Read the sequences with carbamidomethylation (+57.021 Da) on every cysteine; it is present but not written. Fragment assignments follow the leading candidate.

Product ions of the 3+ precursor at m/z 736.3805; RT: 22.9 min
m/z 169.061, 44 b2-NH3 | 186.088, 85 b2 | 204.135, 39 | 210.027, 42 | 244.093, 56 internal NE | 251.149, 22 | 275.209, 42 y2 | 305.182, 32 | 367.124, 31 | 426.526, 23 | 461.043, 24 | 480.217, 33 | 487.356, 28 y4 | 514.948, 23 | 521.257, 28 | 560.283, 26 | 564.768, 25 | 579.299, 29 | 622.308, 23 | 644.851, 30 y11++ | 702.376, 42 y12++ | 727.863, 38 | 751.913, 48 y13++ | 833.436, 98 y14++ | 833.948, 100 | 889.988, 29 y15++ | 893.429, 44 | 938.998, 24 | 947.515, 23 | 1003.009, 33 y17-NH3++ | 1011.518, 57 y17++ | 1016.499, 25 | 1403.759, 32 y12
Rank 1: ANENLYVDDEKDTNVLVKK
Confidence: strong
Runners-up: nothing close
Modifications: none
Calculated monoisotopic mass: 2206.1117 Da
Error: +3.6 ppm
Cleavages seen: 8 of 18
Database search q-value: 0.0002
Observed mass: 2206.120 Da
Order taken from the database: A1-N2, E3-N4, D9-V15, L16-V17

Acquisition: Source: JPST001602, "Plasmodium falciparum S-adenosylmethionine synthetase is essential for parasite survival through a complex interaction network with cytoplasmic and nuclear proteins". Experimental condition: organism: Plasmodium falciparum; strain: NF54; extract: streptavidin pull-down of biotinylated proteins; method: nanoLC-MS/MS Orbitrap Exploris 480 DDA positive mode. Protease: trypsin. Fragmented by HCD.